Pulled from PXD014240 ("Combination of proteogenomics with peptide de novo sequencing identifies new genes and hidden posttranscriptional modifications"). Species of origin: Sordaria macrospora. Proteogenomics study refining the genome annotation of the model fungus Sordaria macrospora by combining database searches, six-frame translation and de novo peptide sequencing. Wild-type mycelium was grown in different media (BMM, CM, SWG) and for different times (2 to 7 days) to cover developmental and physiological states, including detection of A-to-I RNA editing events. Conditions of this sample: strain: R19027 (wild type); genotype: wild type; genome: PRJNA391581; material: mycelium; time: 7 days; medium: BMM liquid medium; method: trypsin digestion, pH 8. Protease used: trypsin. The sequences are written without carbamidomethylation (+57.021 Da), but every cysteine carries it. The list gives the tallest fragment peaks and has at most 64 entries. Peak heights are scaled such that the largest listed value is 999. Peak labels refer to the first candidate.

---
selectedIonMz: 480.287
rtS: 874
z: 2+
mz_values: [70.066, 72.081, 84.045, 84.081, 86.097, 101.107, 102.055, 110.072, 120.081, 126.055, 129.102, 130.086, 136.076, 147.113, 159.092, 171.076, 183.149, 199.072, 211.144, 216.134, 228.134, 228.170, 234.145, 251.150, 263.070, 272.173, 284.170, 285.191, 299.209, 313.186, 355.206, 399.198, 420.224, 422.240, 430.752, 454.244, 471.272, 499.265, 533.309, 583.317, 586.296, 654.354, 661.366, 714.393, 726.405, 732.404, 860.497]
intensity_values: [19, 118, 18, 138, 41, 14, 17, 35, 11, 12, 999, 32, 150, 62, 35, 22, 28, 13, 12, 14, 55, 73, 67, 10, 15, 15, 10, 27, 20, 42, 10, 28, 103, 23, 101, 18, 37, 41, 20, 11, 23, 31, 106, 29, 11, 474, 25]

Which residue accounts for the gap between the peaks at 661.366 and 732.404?
With a residue mass of 71.037, alanine (A) matches the gap of 71.038.

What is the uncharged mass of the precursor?
That works out to 958.559 Da: (m/z − 1.00728) × 2.

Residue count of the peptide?
Peptide length = 9 residues.

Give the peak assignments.
147.113 -> y1 +K, 234.145 -> y2 +S, 420.224 -> y3 +W, 533.309 -> y4 +L, 661.366 -> y6 +GA, 732.404 -> y7 +A, 860.497 -> y8 +K, 430.752 -> y8²⁺, 228.170 -> b2 +VK, 299.209 -> b3 +A, 129.102 -> y1-H2O, 130.086 -> y1-NH3, 216.134 -> y2-H2O, 714.393 -> y7-H2O, 422.240 -> y8-NH3²⁺, 211.144 -> b2-NH3, 355.206 -> b7-NH3²⁺, 313.186 -> AGAL internal, 72.081 -> imm V, 84.081 -> imm K-NH3, 86.097 -> imm L/I, 101.107 -> imm K, 159.092 -> imm W

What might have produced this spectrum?
VKAGALWSK - 0.99